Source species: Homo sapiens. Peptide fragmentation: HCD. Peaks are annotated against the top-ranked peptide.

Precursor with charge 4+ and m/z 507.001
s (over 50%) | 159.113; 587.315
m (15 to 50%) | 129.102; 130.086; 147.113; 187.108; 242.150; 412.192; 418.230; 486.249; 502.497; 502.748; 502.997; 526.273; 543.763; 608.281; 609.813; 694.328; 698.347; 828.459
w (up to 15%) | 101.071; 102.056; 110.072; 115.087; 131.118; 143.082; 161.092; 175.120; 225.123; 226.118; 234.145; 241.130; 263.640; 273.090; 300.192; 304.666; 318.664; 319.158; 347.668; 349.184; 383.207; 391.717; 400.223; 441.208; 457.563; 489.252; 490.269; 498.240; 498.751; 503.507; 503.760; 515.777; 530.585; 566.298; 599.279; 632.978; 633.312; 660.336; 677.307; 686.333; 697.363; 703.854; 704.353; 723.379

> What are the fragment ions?
147.113 is y1 +K | 234.145 is y2 +S | 161.092 is y3^2 +S | 418.230 is y4 +P | 400.223 is y7^2 +RPQ | 486.249 is y9^2 +GD | 543.763 is y10^2 +D | 608.281 is y11^2 +E | 686.333 is y13^2 +GV | 632.978 is y18^3 | 526.273 is b5 | 263.640 is b5^2 | 129.102 is y1-H2O | 130.086 is y1-NH3 | 599.279 is y11-H2O^2 | 412.192 is b4-NH3 | 318.664 is b6-H2O^2 | 319.158 is b6-NH3^2 | 694.328 is b7-NH3 | 347.668 is b7-NH3^2 | 101.071 is a1 | 502.497 is precursor-H2O^4 | 102.056 is imm E | 502.748 is precursor-H2O^4 isotope | 502.997 is precursor-H2O^4 2nd isotope | 633.312 is y18^3 isotope

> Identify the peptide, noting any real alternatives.
1. QSRGPQGVEDGDRPQPSSK, 99%

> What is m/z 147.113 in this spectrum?
m/z: 147.113 | Ion: y1 | Description: the last residue (K), charge 1+